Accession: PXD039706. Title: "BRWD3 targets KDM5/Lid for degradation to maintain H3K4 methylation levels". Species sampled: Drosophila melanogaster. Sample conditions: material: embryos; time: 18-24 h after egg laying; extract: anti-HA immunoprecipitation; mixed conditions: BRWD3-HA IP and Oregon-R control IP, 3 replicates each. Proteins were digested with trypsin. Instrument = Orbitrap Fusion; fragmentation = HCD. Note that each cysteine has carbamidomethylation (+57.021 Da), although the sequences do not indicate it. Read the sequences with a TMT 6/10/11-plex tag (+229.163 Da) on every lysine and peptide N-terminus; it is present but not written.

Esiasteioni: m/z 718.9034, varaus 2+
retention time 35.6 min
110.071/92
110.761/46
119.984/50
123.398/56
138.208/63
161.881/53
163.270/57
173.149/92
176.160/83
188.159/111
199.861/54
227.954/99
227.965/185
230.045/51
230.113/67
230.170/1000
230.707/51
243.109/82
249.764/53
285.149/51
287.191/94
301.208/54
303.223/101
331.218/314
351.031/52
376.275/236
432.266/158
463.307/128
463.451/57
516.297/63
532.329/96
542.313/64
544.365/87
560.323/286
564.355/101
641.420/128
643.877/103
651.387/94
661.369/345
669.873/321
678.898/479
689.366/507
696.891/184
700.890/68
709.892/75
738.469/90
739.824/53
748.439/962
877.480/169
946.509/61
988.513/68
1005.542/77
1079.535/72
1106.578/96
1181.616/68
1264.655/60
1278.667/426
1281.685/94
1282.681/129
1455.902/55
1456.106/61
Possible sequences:
- TTQEPSTSK (0.99)
Molecular formula: C55[13C]8H107N13[15N]2O22 | Calculated monoisotopic mass: 1435.7924 Da | Mass error: -0.1 ppm | Share of listed intensity explained: 53% | Bonds covered: 8 of 8 | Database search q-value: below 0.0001 | Protein: Mucin 30E (Muc30E, Q7KTF6) | Stretches of unproven order: none
Explained peaks:
376.275 → y1
463.307 → y2
564.355 → y3
651.387 → y4
748.439 → y5
877.480 → y6
1005.542 → y7
1106.578 → y8
331.218 → b1
432.266 → b2
560.323 → b3
689.366 → b4
988.513 → y7-NH3
542.313 → b3-H2O
303.223 → a1
532.329 → a3
661.369 → a4
709.892 → precursor-H2O²⁺
230.170 → whole tag